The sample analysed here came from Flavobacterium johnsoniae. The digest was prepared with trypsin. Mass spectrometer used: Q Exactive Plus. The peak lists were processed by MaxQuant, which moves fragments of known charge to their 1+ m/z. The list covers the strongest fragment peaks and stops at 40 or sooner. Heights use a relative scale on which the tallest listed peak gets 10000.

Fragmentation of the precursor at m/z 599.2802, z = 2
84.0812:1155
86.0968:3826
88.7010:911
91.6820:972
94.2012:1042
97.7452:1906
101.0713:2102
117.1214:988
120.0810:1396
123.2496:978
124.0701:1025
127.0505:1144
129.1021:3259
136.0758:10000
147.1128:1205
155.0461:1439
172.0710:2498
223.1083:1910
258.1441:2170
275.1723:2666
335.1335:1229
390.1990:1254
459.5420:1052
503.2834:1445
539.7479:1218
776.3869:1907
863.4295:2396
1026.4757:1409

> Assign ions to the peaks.
136.08: imm. Y
86.10: imm. L/I
129.10: y1-H2O
275.17: y2
172.07: b2
863.43: y7
258.14: y2-NH3
101.07: imm. Q
776.39: y6
503.28: y4
155.05: b2-NH3
1026.48: y8
390.20: y3
335.13: b3
147.11: y1
84.08: imm. K-NH3

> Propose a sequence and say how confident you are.
GNYSSWLDQK 0.99

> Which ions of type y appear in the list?
y1, y2, y3, y4, y6, y7 and y8.

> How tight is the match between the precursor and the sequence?
Computed m/z 599.2804, giving -0.3 ppm error.

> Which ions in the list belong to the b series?
b2 and b3.

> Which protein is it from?
Energy-dependent translational throttle protein EttA (ettA, A0A1M5SNN9), residues 251 to 260.